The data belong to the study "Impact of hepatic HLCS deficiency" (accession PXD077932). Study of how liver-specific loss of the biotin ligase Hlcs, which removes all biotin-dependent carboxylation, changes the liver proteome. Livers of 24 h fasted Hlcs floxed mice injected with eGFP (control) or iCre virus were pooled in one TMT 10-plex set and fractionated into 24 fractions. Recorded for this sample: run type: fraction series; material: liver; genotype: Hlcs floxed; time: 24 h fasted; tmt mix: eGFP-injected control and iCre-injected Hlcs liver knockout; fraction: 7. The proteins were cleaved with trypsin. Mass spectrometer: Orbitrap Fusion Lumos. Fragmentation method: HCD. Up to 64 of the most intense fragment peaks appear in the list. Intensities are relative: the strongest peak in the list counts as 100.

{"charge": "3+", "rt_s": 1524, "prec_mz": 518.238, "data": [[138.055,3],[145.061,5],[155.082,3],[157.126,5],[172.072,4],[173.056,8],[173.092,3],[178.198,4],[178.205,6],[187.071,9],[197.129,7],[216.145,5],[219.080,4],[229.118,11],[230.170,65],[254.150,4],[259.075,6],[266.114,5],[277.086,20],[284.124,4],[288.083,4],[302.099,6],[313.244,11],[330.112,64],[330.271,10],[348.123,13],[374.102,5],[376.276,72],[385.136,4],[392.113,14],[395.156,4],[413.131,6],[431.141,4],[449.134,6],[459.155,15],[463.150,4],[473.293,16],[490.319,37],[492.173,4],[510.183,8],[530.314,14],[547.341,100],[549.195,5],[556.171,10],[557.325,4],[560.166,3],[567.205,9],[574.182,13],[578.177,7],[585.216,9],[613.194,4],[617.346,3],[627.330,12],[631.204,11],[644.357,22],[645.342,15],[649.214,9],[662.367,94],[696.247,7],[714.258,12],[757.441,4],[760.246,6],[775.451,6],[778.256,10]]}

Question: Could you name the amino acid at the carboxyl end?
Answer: Lysine (K).

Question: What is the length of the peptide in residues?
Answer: 12 residues in total.

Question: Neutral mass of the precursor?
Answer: In daltons, 1551.692, from (m/z − 1.00728) × 3.

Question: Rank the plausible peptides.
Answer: EAM[Oxidation]EDGEIDGNK[TMT6plex]
Assignment confidence: probable
Alternatives: EM[Oxidation]AEDGEIDGNK[TMT6plex], outside chance
These differ by one swap of neighbours.

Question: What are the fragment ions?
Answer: [(145.06, "internal DG-CO"), (172.07, "internal GN"), (173.06, "internal DG"), (173.09, "a2"), (187.07, "internal GE"), (219.08, "internal AM[Oxidation]"), (229.12, "internal ID"), (230.17, "tag ion"), (259.08, "internal M[Oxidation]E-H2O"), (277.09, "internal M[Oxidation]E"), (284.12, "b3-CH4SO"), (302.10, "internal EDG"), (330.11, "b3-H2O"), (348.12, "b3"), (374.10, "internal M[Oxidation]ED-H2O"), (376.28, "y1"), (392.11, "internal M[Oxidation]ED"), (431.14, "internal EDGE"), (449.13, "internal M[Oxidation]EDG"), (459.16, "b4-H2O"), (463.15, "internal AM[Oxidation]ED"), (473.29, "y2-NH3"), (490.32, "y2"), (530.31, "y3-NH3"), (547.34, "y3"), (574.18, "b5-H2O"), (585.22, "b6-CH4SO"), (631.20, "b6-H2O"), (644.36, "y4-H2O"), (645.34, "y4-NH3"), (649.21, "b6"), (662.37, "y4"), (714.26, "b7-CH4SO"), (757.44, "y5-H2O"), (760.25, "b7-H2O"), (775.45, "y5"), (778.26, "b7")]

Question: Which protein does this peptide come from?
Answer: Nucleolin (Ncl, P09405), residues 625 to 636.